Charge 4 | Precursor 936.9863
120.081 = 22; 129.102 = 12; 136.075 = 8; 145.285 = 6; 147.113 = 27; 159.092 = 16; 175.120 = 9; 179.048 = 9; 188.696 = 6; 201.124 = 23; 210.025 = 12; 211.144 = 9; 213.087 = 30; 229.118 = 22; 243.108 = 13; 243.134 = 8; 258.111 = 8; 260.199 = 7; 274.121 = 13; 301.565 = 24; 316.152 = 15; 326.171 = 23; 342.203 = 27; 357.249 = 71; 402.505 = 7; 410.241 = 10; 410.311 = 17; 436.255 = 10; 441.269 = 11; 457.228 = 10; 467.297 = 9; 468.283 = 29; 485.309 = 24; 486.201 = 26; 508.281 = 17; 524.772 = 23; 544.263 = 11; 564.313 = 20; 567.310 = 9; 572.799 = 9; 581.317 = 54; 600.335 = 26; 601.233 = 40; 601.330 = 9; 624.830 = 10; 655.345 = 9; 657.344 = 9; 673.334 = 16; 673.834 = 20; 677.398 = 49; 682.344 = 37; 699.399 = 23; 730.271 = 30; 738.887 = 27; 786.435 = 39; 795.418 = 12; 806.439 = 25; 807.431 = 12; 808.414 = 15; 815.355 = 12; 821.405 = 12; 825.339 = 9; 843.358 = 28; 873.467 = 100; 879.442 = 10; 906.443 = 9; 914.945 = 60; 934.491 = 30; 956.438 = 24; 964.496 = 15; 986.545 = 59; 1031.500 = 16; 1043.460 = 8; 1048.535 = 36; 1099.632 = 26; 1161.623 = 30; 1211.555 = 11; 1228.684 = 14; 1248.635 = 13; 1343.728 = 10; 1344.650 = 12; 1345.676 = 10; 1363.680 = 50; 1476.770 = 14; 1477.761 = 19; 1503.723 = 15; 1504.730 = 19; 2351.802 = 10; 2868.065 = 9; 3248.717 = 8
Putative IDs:
* LPPQQIEQNLSDLIDLVPDLC[+57.0215]DELLSSVDQPLK, good, 85%
* PLPQQIEQNLSDLIDLVPDLC[+57.0215]DELLSSVDQPLK, speculative, 10%
These differ by one swap of neighbours.
Mods: carbamidomethylation on C21
Molecular formula: C164H270N40O57S
Monoisotopic mass: 3743.9179 Da
Cleavages seen: 24 of 32
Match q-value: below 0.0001
Protein match: F-actin-capping protein subunit beta (DPMN_120165, A0A9D4GMS8)
Order taken from the database: L1-P2, P3-Q4, S11-D12, I14-L16, P18-L20, C21-D22
Peak annotations under the best match: y1-H2O 129.102, y1 147.113, int(LS) 201.124, b2 211.144, int(PD) 213.087, int(DL) 229.118, int(QN) 243.108, int(IE) 243.134, y2 260.199, int(LC[+57.0215]) 274.121, int(LSD) 316.152, int(PDL) 326.171, int(DLI) 342.203, y3 357.249, b4 436.255, int(IDLV) 441.269, int(DLID) 457.228, y4-H2O 467.297, y4-NH3 468.283, y4 485.309, int(PDLC[+57.0215]) 486.201, b5 564.313, y5 600.335, b6 677.398, y6 699.399, int(PDLC[+57.0215]DE) 730.271, y7 786.435, b7 806.439, y8 873.467, y16-NH3²⁺ 906.443, y16²⁺ 914.945, b8 934.491, y17²⁺ 964.496, y9 986.545, b9-NH3 1031.500, b9 1048.535, y10 1099.632, b10 1161.623, y11 1228.684, b12-H2O 1345.676, b12 1363.680, b13 1476.770, b13 iso1 1477.761, y13 1503.723, y13 iso1 1504.730

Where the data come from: The biological material was derived from Dreissena rostriformis bugensis. The sample: material: digestive gland. Proteins were subjected to digestion with trypsin. Instrument used: Q Exactive HF-X.